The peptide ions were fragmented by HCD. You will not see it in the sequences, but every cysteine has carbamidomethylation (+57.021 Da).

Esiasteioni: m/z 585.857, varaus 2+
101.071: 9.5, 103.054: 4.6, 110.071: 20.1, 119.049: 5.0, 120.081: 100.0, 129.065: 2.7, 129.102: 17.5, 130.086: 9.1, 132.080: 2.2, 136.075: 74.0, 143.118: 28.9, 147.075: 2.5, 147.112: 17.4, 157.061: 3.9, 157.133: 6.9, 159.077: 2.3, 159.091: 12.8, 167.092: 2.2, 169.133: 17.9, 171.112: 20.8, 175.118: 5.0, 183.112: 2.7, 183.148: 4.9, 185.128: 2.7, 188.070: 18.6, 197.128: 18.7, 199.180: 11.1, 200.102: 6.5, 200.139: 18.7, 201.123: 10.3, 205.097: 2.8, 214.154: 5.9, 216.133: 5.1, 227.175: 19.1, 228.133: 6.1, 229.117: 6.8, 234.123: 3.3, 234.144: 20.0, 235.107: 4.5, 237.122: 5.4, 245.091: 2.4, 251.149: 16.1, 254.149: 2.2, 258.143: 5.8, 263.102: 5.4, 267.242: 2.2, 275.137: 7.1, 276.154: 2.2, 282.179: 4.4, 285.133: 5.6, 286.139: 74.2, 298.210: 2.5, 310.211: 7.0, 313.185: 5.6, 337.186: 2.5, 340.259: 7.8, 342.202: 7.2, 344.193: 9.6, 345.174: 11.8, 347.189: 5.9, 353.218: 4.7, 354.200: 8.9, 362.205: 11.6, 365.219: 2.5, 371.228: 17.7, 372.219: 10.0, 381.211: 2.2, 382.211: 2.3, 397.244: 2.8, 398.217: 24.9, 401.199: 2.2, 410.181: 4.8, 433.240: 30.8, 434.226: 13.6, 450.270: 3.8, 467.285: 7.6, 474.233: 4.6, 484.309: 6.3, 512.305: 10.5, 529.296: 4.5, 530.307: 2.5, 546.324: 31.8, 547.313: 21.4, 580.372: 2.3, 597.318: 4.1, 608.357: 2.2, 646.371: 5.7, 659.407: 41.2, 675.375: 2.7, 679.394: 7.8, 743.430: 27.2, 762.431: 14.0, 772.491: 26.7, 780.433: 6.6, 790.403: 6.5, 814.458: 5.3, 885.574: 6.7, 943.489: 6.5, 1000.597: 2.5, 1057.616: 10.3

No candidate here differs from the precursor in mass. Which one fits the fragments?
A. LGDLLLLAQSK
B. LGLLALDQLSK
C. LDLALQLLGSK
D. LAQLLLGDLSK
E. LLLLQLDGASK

The answer is A. b and y ion matches: 13 for A, 5 for B, 5 for C, 5 for D and 6 for E.

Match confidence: 99%
Explained peaks: 101.071 Q immonium, 129.102 y1-H2O, 130.086 y1-NH3, 143.118 a2, 147.112 y1, 171.112 b2, 216.133 y2-H2O, 234.144 y2, 258.143 a3, 286.139 b3, 298.210 LLA internal, 313.185 LAQ internal, 340.259 LLL internal, 342.202 DLL internal, 344.193 y3-H2O, 345.174 y3-NH3, 362.205 y3, 381.211 b4-H2O, 433.240 y4, 484.309 a5, 512.305 b5, 529.296 y5-NH3, 546.324 y5, 659.407 y6, 772.491 y7, 885.574 y8, 1000.597 y9, 1057.616 y10